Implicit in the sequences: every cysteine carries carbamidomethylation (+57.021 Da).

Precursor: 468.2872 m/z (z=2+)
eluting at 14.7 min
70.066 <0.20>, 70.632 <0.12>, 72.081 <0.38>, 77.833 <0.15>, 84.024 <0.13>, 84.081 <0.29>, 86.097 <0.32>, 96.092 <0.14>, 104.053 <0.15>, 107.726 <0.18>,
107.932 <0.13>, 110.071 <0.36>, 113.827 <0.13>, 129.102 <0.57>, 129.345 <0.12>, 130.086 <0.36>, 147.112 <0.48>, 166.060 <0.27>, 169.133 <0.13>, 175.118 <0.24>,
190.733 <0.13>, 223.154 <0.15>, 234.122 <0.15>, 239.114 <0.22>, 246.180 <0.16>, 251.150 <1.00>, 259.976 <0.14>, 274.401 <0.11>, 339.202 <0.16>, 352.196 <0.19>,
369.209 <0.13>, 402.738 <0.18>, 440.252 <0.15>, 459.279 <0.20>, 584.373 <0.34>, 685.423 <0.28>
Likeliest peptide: LHTPVAAVK (highly likely, 95%)
PTMs: none | Calculated monoisotopic mass: 934.5600 Da | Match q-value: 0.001 | Protein: Eukaryotic translation initiation factor 5B (ASPBRDRAFT_193814, A0A1L9UTS9) | Taxon: Aspergillus brasiliensis | Order not shown by the fragments: L1-H2, P4-A7
Peaks accounted for: y1 = 147.112; y2 = 246.180; y6 = 584.373; y7 = 685.423; b2 = 251.150; b3 = 352.196; y1-H2O = 129.102; y1-NH3 = 130.086; y8-H2O^2 = 402.738; a2 = 223.154; p-H2O^2 = 459.279; internal HT = 239.114; internal PVAA = 339.202; internal TPVA = 369.209; imm P = 70.066; imm V = 72.081; imm K-NH3 = 84.081; imm L/I = 86.097; imm H = 110.071

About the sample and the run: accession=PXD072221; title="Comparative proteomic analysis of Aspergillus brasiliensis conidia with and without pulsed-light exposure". This sample is of Aspergillus brasiliensis CBS 101740 origin. Digestion was done with trypsin. Instrument: Q Exactive HF.